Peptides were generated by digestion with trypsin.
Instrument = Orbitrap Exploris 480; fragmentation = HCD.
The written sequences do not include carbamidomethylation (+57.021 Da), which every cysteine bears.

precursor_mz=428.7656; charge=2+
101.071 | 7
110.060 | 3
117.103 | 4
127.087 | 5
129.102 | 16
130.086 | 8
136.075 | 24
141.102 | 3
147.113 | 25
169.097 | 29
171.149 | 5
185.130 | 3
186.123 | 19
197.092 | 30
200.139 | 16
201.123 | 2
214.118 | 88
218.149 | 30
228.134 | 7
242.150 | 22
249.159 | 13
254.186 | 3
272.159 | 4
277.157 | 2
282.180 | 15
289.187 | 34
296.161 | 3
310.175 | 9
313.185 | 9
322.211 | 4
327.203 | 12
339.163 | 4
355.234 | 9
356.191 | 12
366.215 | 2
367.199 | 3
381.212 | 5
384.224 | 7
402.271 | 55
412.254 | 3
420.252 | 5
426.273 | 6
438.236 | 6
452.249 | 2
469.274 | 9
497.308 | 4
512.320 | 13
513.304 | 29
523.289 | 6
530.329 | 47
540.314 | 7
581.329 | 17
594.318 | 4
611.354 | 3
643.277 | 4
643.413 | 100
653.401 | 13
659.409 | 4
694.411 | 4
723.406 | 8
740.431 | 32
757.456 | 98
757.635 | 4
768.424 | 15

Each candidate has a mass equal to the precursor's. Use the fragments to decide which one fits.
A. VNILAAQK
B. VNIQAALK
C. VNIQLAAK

Answer: C

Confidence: very high, 99%
Fragment assignments: imm(Q) (101.071), y1-H2O (129.102), y1-NH3 (130.086), y1 (147.113), internal-LA (185.130), a2 (186.123), b2-NH3 (197.092), y2-H2O (200.139), y2-NH3 (201.123), b2 (214.118), y2 (218.149), internal-NI (228.134), internal-IQ (242.150), y3-NH3 (272.159), y3 (289.187), b3-NH3 (310.175), internal-QLA (313.185), y6²⁺ (322.211), b3 (327.203), internal-IQL (355.234), internal-NIQ (356.191), internal-QLAA (384.224), y4 (402.271), parent-NH3²⁺ (420.252), internal-IQLA (426.273), b4-NH3 (438.236), internal-NIQL (469.274), y5-NH3 (513.304), y5 (530.329), y6 (643.413), y7-NH3 (740.431), y7 (757.456)